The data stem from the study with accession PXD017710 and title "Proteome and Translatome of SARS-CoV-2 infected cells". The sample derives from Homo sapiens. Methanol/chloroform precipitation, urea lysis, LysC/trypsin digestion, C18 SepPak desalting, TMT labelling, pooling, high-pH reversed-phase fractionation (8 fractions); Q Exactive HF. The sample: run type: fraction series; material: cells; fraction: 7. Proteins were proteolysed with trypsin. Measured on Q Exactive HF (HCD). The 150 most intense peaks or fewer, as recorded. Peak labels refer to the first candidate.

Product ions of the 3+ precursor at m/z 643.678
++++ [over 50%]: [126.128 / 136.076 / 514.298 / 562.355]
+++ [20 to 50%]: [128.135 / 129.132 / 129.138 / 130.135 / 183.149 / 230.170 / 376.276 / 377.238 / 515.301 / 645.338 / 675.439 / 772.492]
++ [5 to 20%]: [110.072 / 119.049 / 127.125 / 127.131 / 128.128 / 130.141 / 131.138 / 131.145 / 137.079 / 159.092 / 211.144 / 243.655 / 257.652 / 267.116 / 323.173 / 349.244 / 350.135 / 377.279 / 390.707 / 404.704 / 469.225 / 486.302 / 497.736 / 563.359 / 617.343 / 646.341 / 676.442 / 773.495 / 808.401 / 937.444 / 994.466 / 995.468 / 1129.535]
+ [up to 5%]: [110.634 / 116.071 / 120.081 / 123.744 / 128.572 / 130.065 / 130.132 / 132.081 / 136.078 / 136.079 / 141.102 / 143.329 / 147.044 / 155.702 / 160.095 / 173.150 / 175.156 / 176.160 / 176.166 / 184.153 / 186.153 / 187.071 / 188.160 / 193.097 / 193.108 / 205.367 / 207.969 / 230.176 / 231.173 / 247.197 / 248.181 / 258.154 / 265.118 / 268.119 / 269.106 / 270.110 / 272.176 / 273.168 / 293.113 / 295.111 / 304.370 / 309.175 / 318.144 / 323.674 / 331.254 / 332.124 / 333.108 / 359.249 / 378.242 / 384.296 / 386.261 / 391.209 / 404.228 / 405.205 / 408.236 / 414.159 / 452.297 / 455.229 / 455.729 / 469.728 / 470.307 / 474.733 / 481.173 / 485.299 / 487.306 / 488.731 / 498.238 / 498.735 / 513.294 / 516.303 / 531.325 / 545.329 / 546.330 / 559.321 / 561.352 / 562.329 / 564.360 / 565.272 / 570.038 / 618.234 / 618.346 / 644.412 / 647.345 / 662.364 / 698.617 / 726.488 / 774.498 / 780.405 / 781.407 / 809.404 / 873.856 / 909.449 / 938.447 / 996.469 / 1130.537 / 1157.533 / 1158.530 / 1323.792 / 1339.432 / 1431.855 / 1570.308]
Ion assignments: immonium H 110.072 | immonium F 120.081 | reporter 126.128 | reporter 127.125 | reporter 127.131 | reporter 128.128 | reporter 128.135 | reporter 129.132 | reporter 129.138 | reporter 130.132 | reporter 130.135 | reporter 130.141 | reporter 131.138 | reporter 131.145 | immonium Y 136.076 | immonium Y isotope 137.079 | immonium W 159.092 | immonium W isotope 160.095 | int(PL-CO) 183.149 | int(PL-CO) isotope 184.153 | int(EG) 187.071 | int(PL) 211.144 | whole tag 230.170 | whole tag isotope 231.173 | b2 2+ 257.652 | b2 2+ isotope 258.154 | int(YE-CO) 265.118 | int(MY-CO) 267.116 | int(MY-CO) isotope 268.119 | int(HM) 269.106 | int(HM) isotope 270.110 | y2-NH3 2+ 273.168 | int(YE) 293.113 | int(MY) 295.111 | int(GYP) 318.144 | b3 2+ 323.173 | b3 2+ isotope 323.674 | int(YEG-H2O) 332.124 | a1 349.244 | int(YEG) 350.135 | y1-NH3 359.249 | y1 376.276 | b1 377.238 | y1 isotope 377.279 | b1 isotope 378.242 | b4 2+ 404.704 | b4 2+ isotope 405.205 | b5 2+ 469.225 | b5 2+ isotope 469.728 | int(MYEG) 481.173 | a2 486.302 | a2 isotope 487.306 | b6-H2O 2+ 488.731 | b6 2+ 497.736 | b6 2+ isotope 498.238 | b2 514.298 | b2 isotope 515.301 | b2 2nd isotope 516.303 | y2-NH3 545.329 | y2-NH3 isotope 546.330 | y2 562.355 | y2 isotope 563.359 | y2 2nd isotope 564.360 | a3 617.343 | a3 isotope 618.346 | b3 645.338 | b3 isotope 646.341 | b3 2nd isotope 647.345 | y3 675.439 | y3 isotope 676.442 | y4 772.492 | y4 isotope 773.495 | y4 2nd isotope 774.498 | a4 780.405 | a4 isotope 781.407 | b4 808.401 | b4 isotope 809.404 | a5 909.449 | b5 937.444 | b5 isotope 938.447 | b6 994.466 | b6 isotope 995.468 | b6 2nd isotope 996.469 | a7 1129.535 | a7 isotope 1130.537 | b7 1157.533 | b7 isotope 1158.530
Candidate: (tmt)-FHMYEGYPLWK(tmt)
Confidence: 0.99
Alternatives: none close
Molecular formula: C89[13C]8H135N17[15N]2O20S | Calculated monoisotopic mass: 1928.0061 Da | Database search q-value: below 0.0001 | Protein: Purine nucleoside phosphorylase (PNP, P00491) | Position in protein: 85-95 | Protein's organism: Homo sapiens | Precursor neutral mass: 1928.012 Da